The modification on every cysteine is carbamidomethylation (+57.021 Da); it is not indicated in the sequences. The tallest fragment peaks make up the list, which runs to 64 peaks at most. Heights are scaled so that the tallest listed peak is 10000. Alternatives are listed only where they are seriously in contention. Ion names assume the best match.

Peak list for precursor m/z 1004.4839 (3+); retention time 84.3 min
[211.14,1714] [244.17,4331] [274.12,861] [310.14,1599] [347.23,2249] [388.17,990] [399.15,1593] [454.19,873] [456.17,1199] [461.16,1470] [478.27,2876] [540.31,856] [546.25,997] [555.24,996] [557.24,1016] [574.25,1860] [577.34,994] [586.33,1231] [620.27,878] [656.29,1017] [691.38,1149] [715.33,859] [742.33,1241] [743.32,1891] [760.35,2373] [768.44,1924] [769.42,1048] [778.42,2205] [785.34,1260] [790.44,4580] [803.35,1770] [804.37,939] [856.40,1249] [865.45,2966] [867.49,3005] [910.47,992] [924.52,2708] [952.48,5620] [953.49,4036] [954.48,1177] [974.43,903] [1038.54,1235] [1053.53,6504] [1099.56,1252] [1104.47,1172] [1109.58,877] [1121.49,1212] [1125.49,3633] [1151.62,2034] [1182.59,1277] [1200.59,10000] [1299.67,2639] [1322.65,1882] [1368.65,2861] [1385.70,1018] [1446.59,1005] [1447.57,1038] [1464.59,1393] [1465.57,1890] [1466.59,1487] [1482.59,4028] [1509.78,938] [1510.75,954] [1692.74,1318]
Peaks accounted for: 244.17 -> y2 +PK; 1099.56 -> y9; 1368.65 -> y12 +PGD; 540.31 -> b6; 768.44 -> b8 +LD; 867.49 -> b9 +V; 924.52 -> b10 +G; 1322.65 -> b14
Best match: KGPTGVLDVGPEGDFSSPGDGYYMLLDPK (0.90)
Elemental formula: C135H203N31O45S; Calculated mass: 3010.4270 Da; Matched intensity: 15%; Cleavages seen: 8 of 28; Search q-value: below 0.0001; Precursor neutral mass: 3010.430 Da; Order not fixed by the main ion series: K1-V6, L7-D8, P11-D14, F15-S17, P18-D20, G21-D27, P28-K29

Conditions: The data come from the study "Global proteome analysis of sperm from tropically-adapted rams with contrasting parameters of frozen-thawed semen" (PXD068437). Sample: Ovis aries. Washed sperm lysed in urea buffer, acetone-precipitated, reduced with DTT, alkylated with iodoacetamide, trypsin digested, C18 desalted; nano-UHPLC C18 with 170 min gradient, Q Exactive Plus, positive-mode DDA top-20 HCD, technical duplicates. Recorded for this sample: strain: hair sheep. The protease here was trypsin. Instrument | Q Exactive Plus.